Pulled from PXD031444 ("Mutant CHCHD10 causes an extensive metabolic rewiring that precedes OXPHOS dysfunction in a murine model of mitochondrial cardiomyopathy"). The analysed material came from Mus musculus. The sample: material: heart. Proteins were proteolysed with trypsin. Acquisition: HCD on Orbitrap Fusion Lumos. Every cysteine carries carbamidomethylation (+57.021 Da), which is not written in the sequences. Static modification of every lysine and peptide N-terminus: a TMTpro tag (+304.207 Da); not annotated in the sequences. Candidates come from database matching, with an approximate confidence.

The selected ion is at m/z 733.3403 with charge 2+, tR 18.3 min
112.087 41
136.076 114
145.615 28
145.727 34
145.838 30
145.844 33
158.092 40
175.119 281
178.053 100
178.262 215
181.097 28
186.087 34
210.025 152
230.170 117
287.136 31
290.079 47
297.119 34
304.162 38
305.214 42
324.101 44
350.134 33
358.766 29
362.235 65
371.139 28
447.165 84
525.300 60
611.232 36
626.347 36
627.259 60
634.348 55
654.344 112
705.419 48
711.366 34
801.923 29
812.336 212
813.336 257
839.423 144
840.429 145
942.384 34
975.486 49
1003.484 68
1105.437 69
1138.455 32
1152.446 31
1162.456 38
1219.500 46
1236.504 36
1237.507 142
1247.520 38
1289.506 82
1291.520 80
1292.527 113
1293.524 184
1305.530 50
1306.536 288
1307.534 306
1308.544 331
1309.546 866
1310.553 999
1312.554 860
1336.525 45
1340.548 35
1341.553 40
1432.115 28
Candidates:
- GYEGQYCER | high
PTMs: only the fixed ones
Matched intensity: 20%
Backbone bonds with an ion: 7 of 8
Order not fixed by the main ion series: Y6-C7
Peak assignments: y1 175.119, y6 812.336, b5 13C 840.429, b5 839.423, Imm-Y 136.076, b3 654.344, y3-NH3 447.165, b1 362.235, y4 627.259, b2 525.300, intact tag 305.214, Imm-R-NH3 112.087, y1-NH3 158.092, y2 304.162, a3 626.347, b4 711.366, y2-NH3 287.136